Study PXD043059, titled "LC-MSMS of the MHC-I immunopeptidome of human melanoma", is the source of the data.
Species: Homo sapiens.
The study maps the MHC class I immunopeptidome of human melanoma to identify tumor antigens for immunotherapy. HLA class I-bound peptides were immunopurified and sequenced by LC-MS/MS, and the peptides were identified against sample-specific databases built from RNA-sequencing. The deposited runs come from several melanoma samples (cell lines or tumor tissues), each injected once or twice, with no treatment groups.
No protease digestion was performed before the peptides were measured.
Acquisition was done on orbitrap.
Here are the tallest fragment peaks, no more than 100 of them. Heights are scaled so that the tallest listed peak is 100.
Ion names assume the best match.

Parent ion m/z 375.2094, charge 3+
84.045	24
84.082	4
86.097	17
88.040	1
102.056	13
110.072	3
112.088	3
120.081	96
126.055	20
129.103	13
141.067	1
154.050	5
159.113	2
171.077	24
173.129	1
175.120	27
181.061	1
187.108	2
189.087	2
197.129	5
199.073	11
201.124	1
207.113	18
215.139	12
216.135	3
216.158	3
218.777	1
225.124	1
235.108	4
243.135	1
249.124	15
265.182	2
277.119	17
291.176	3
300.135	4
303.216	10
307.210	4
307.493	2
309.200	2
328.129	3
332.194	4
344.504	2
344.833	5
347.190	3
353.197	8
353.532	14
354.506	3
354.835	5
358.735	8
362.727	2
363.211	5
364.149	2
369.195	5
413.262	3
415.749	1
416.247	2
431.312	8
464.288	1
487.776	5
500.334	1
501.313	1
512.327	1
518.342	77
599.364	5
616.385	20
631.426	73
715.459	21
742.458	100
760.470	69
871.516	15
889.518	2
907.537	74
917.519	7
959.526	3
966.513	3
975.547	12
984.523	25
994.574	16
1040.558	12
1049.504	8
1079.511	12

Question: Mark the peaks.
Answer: {"y1 +R": 175.120, "y2 +K": 303.216, "y3 +K": 431.312, "y3^2+": 216.158, "y4 +S": 518.342, "y5 +I": 631.426, "y6 +E": 760.470, "y7 +F": 907.537, "y8 +S": 994.574, "y8^3+": 332.194, "b3 +ESF": 364.149, "y4-18": 500.334, "y4-17": 501.313, "y5-18^2+": 307.210, "y6-18": 742.458, "y7-18": 889.518, "b2-18": 199.073, "a1": 102.056, "a2": 189.087, "int. IS-28": 173.129, "int. IS": 201.124, "int. SF-28": 207.113, "int. EI-28": 215.139, "int. SK": 216.135, "int. EI-18": 225.124, "int. SF": 235.108, "int. EI": 243.135, "int. FE-28": 249.124, "int. FE": 277.119, "E-18 immonium": 84.045, "K-17 immonium": 84.082, "L/I immonium": 86.097, "R-17 immonium": 112.088, "F immonium": 120.081}

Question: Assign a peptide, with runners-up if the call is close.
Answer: ESFEISKKR
Estimated probability: 99%